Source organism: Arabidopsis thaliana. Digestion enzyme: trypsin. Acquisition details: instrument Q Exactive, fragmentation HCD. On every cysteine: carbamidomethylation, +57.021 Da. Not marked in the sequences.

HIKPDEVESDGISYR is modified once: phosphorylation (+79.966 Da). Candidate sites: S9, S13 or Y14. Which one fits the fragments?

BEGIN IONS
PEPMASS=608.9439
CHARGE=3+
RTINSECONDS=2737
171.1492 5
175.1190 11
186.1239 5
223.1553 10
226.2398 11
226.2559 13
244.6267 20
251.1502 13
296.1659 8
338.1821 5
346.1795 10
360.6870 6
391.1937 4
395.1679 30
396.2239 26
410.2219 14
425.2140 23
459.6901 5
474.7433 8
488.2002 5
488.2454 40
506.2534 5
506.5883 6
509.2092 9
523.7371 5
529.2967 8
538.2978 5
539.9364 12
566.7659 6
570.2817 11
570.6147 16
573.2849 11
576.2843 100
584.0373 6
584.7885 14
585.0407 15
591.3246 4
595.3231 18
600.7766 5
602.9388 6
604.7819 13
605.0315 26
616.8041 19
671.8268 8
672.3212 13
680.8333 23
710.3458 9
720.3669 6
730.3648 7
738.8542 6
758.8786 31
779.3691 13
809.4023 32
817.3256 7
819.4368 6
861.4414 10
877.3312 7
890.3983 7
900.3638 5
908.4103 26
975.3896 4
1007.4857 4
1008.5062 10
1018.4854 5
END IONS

The fragment evidence, y3 at 425.2140, y5 at 595.3231 and y6 at 710.3458, agrees with S9 but not with S13. On the basis of y3 at 425.2140, y5 at 595.3231 and y6 at 710.3458, the site that fits is S9, not Y14. site: S9 | peptide: HIKPDEVES[+79.9663]DGISYR.

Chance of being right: 0.99
Labelled peaks: 175.1190 = y1 | 223.1553 = a2 | 251.1502 = b2 | 296.1659 = b5^2 | 338.1821 = y2 | 360.6870 = b6^2 | 410.2219 = b7^2 | 425.2140 = y3 | 474.7433 = b8^2 | 538.2978 = y4 | 566.7659 = b10-H3PO4^2 | 576.2843 = precursor-H3PO4^3 | 591.3246 = b5 | 595.3231 = y5 | 602.9388 = precursor-H2O^3 | 710.3458 = y6 | 720.3669 = b6 | 738.8542 = y13-H3PO4^2 | 779.3691 = y7-H3PO4 | 819.4368 = b7 | 908.4103 = y8-H3PO4 | 1007.4857 = y9-H3PO4